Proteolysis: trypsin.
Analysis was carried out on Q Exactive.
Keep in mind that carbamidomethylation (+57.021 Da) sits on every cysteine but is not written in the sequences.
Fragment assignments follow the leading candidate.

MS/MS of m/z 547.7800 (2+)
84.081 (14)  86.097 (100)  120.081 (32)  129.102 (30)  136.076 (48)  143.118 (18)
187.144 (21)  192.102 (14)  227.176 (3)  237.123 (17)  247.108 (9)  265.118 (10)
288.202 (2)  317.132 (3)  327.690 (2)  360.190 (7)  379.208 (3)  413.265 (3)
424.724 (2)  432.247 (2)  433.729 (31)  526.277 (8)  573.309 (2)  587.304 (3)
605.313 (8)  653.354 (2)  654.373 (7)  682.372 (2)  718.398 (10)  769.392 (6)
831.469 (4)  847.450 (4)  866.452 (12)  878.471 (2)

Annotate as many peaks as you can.
379.21 -> y3+, 526.28 -> y4+, 654.37 -> y5+, 327.69 -> y5++, 769.39 -> y6+, 866.45 -> y7+, 433.73 -> y7++, 424.72 -> y7-H2O++, 84.08 -> immonium K-NH3, 120.08 -> immonium F

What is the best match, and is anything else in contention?
(+42.01)-SVPDKFFGR
ID confidence: 0.90

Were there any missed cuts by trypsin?
After K5; 1 in total.

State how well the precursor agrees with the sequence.
Taking 547.7851 as the calculated m/z, the error equals -9.3 ppm.